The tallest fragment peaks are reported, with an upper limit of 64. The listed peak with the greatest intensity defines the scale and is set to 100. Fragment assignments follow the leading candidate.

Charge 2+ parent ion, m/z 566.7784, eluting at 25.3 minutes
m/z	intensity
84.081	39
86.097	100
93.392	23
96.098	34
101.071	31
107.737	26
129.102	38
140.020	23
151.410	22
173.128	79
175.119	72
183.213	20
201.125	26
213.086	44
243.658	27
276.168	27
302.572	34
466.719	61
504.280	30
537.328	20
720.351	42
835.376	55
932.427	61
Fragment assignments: 175.119: y(1) +R; 276.168: y(2) +T; 504.280: y(4) +VE; 720.351: y(6) +TD; 835.376: y(7) +D; 932.427: y(8) +P; 466.719: y(8)++; 201.125: b(2) +SL; 173.128: a(2); 213.086: int. PD; 86.097: imm(L/I)
Proposed sequence: SLPDTDVETR (99%)
PTMs: none
Molecular formula: C46H77N13O20
Matched intensity: 64%
Backbone bonds with an ion: 6 of 9
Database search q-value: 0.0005
Protein: Bactericidal permeability-increasing protein (ASPBRDRAFT_136066, A0A1L9U708)
Position in protein: 668-677
Taxon: Aspergillus brasiliensis
Observed mass: 1131.542 Da
Stretches of unproven order: S1-L2, T5-D6, V7-E8

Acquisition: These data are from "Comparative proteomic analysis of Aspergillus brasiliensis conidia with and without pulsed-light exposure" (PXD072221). The sample was obtained from Aspergillus brasiliensis CBS 101740. Enzymatic digestion was performed using trypsin. Note that the instrument was Q Exactive HF.